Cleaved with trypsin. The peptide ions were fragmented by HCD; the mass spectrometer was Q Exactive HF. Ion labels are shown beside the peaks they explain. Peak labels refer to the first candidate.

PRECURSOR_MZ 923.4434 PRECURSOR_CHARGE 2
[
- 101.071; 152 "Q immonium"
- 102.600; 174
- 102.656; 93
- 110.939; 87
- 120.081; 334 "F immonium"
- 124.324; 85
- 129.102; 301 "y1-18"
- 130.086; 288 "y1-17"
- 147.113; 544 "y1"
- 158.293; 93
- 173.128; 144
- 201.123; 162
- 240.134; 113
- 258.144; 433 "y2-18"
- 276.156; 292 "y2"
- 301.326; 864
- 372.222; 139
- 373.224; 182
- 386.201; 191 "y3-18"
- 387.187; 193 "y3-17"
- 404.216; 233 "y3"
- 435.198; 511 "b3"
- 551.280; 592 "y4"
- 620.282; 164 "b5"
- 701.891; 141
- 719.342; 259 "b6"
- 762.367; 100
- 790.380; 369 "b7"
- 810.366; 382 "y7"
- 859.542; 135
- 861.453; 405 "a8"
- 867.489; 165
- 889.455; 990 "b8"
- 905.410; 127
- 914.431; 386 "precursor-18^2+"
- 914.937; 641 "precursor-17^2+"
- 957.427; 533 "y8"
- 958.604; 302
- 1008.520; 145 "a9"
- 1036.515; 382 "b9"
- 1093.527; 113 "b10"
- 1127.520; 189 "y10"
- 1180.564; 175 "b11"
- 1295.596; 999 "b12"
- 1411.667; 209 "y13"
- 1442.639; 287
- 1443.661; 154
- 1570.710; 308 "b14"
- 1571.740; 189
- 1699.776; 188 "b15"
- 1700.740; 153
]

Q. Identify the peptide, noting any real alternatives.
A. RYDGQVAVFGSDFQEK [very high, 99%]